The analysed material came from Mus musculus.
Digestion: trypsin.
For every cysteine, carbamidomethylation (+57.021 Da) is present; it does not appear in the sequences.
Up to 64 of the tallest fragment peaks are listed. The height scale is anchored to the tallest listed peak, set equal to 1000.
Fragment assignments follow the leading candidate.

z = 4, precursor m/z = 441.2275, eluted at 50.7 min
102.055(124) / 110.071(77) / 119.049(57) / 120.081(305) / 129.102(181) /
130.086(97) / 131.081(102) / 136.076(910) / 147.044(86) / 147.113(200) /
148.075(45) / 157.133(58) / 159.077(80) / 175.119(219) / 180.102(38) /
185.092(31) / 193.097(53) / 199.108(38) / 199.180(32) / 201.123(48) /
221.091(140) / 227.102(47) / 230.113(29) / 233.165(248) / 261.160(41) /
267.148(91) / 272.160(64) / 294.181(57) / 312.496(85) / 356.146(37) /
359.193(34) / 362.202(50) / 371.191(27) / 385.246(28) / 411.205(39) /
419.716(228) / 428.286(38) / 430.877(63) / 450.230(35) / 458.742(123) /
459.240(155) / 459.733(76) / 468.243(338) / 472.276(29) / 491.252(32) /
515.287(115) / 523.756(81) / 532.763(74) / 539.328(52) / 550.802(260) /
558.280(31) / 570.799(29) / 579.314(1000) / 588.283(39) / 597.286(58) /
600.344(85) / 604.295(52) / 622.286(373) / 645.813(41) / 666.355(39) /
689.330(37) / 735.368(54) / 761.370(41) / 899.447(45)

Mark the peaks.
m/z 175.119: y1 +R
m/z 371.191: y6²⁺
m/z 419.716: y7²⁺ +P
m/z 468.243: y8²⁺ +P
m/z 312.496: y8³⁺
m/z 532.763: y9²⁺ +E
m/z 597.286: y10²⁺ +E
m/z 645.813: y11²⁺ +P
m/z 430.877: y11³⁺
m/z 689.330: y12²⁺ +S
m/z 159.077: b2 +SA
m/z 272.160: b3 +L
m/z 385.246: b4 +L
m/z 472.276: b5 +S
m/z 411.205: y7-NH3²⁺
m/z 459.240: y8-H2O²⁺
m/z 459.733: y8-NH3²⁺
m/z 523.756: y9-H2O²⁺
m/z 588.283: y10-H2O²⁺
m/z 131.081: a2
m/z 356.146: PEE internal
m/z 102.055: imm. E
m/z 110.071: imm. H

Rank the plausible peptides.
1. SALLSPEEPPASHRDR, 0.99

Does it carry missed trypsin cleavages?
Count: 1. Location: after R14.

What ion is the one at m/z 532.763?
The ion observed at m/z 532.763 is y9²⁺. It represents the last 9 residues (EPPASHRDR), charge 2+.